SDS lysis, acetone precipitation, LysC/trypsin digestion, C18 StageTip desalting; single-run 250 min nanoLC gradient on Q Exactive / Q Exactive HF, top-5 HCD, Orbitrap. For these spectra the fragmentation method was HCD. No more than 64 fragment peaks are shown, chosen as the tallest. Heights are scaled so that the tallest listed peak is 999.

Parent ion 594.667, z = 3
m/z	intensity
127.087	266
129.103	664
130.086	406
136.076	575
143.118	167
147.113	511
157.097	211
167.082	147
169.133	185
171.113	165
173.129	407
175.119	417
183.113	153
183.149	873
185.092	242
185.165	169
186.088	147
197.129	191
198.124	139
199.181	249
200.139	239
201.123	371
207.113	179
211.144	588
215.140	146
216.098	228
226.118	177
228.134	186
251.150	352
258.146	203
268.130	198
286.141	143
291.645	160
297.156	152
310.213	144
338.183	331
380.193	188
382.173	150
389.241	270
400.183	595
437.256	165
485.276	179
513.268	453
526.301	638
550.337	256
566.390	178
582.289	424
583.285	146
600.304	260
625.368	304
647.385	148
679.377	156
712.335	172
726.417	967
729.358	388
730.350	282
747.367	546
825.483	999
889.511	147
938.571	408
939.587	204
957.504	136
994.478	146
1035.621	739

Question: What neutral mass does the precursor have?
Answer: Evaluating 3 × (m/z − 1.00728) gives 1780.979 Da.

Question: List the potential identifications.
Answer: {"PSTNISFPLVTVHLEK": 0.99}

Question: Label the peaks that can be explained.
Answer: 129.103 is y1-H2O+, 130.086 is y1-NH3+, 147.113 is y1+, 157.097 is a2+, 167.082 is b2-H2O+, 173.129 is int IS-CO, 183.113 is int IS-H2O, 183.149 is int PL-CO, 185.092 is b2+, 200.139 is int NI-CO, 201.123 is int IS, 211.144 is int PL, 216.098 is int TN, 228.134 is int NI, 251.150 is int HL, 258.146 is a3+, 268.130 is b3-H2O+, 286.141 is b3+, 310.213 is int PLV, 338.183 is int TVH, 380.193 is int HLE, 382.173 is b4-H2O+, 389.241 is y3+, 400.183 is b4+, 485.276 is a5+, 513.268 is b5+, 526.301 is y4+, 582.289 is b6-H2O+, 600.304 is b6+, 625.368 is y5+, 647.385 is int PLVTVH, 726.417 is y6+, 729.358 is b7-H2O+, 730.350 is b7-NH3+, 747.367 is b7+, 825.483 is y7+, 938.571 is y8+, 957.504 is b9+, 1035.621 is y9+